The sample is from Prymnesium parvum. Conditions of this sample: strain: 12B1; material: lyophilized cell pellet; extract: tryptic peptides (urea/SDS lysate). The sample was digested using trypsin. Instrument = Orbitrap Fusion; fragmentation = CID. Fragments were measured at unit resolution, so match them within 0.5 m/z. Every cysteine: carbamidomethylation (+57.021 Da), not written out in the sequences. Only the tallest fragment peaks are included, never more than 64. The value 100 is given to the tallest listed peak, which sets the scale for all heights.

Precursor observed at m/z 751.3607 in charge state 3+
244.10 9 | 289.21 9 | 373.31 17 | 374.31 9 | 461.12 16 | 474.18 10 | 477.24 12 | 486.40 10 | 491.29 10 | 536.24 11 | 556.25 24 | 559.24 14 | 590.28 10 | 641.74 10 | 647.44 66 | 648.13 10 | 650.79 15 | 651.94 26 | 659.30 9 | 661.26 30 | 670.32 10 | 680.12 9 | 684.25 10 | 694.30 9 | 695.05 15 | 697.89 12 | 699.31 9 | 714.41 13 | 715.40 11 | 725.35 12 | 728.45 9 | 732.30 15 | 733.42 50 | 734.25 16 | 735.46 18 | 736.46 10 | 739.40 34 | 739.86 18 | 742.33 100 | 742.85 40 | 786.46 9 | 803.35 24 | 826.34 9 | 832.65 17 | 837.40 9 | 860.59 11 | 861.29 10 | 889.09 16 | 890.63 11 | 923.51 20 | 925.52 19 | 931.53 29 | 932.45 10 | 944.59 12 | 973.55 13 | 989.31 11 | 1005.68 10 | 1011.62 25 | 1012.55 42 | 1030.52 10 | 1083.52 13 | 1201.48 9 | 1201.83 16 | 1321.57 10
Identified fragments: 477.24 y4 | 590.28 y5 +L | 647.44 y6 +G | 860.59 y8 +NV | 931.53 y9 +A | 1030.52 y10 +V | 1201.83 y12 +GN | 725.35 y14^2+ +TM[Oxidation] | 1005.68 y19^2+ | 732.30 b7 | 1321.57 b13 | 661.26 b13^2+ | 728.45 y7-H2O | 1012.55 y10-H2O | 714.41 b7-H2O | 786.46 b8-NH3 | 803.35 b8 or b16^2+ | 932.45 y9 isotope
ID: ANGQFDVATM[Oxidation]GNVANVGLMAQK (prob. 0.99)
Molecular formula: C94H154N28O32S2; Calculated mass: 2251.0725 Da; Precursor mass error: -5.4 ppm; Bonds covered: 10 of 21; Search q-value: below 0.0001; Protein match: Isocitrate dehydrogenase (NADP(+)) (AB1Y20_004663, A0AB34IZW7); Position in protein: 408-429; Organism: Prymnesium parvum; Observed mass: 2251.060 Da